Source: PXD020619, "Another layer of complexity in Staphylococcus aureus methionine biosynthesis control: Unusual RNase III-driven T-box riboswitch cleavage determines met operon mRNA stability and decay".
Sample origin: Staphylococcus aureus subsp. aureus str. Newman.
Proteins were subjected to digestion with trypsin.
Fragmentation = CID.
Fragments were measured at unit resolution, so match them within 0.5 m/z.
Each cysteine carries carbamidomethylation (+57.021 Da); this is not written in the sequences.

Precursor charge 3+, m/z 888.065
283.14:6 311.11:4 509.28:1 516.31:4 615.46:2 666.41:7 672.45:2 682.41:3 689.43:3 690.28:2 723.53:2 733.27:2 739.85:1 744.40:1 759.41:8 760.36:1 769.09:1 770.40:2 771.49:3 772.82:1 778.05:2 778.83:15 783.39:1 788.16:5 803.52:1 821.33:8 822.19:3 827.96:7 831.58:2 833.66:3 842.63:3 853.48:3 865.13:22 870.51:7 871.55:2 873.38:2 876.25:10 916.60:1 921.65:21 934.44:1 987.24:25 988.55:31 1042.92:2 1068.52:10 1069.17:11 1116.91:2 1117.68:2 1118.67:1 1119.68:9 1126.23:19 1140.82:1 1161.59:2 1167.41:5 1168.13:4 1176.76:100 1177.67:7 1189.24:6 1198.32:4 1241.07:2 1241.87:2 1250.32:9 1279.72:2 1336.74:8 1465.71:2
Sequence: YFTDYMLSYDYDADK(+8)GWHDLK(+8) [very high, 99%]
Mods: a heavy SILAC label on K15 and a heavy SILAC label on K21
Elemental formula: C111[13C]12H164N22[15N]4O38S
Share of listed intensity explained: 55%
Bond coverage: 8 of 20
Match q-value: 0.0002
Assignments: 1176.76 y19^2+, 987.24 y16^2+, 865.13 y14^2+, 921.65 y15^2+, 1126.23 y18^2+, 778.83 y19-H2O^3+, 1068.52 y17^2+ or y9-NH3, 1250.32 y20^2+, 283.14 a2, 1198.32 b19^2+, 311.11 b2, 689.43 y5-NH3, 682.41 y11^2+